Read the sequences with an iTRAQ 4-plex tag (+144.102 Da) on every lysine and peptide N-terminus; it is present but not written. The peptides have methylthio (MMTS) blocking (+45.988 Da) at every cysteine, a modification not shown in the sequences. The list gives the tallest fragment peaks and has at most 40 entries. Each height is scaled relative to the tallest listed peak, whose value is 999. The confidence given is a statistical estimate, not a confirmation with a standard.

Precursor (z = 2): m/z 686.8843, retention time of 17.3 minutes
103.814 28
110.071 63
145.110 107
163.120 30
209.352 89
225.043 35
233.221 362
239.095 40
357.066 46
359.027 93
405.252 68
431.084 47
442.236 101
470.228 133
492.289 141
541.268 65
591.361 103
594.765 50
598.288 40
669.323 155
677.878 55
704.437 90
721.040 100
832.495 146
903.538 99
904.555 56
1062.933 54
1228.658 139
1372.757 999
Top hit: MGHAGAIVSGGK
How sure: firm
Other candidates: nothing close
Molecular formula: C53[13C]6H101N17[15N]2O16S | Calculated monoisotopic mass: 1371.7536 Da | Mass error: +0.3 ppm
Peak labels: y3 (405.252), y4 (492.289), y5 (591.361), y6 (704.437), y8 (832.495), y9 (903.538), b3 (470.228), b4 (541.268), b5 (598.288), b6 (669.323), a3 (442.236), parent-H2O^2 (677.878), parent (1372.757), immonium H (110.071), cleaved tag (145.110)

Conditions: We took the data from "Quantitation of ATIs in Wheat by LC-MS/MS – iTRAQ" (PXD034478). Species listed for the study: Triticum aestivum and Triticum turgidum subsp. durum. Amylase/trypsin inhibitors (ATIs) were silenced in common wheat (Bobwhite, by RNAi) and durum wheat (Svevo, by CRISPR-Cas9 editing), and controls and silenced lines were compared by several LC-MS/MS quantitation approaches. In this iTRAQ dataset each durum or common wheat repetition combined the control cultivar (two channels) and one silenced line (two channels) in a 4-plex, fractionated into 12 high-pH fractions. Sample details: material: wholemeal flour (grain); extract: total extractable protein (50% 1-propanol, Tris-HCl, DTT), tryptic peptides; itraq mix: control cultivar (114, 116) and ATI-silenced line (115, 117). Protease: trypsin. The experiment used Q Exactive HF as its mass spectrometer.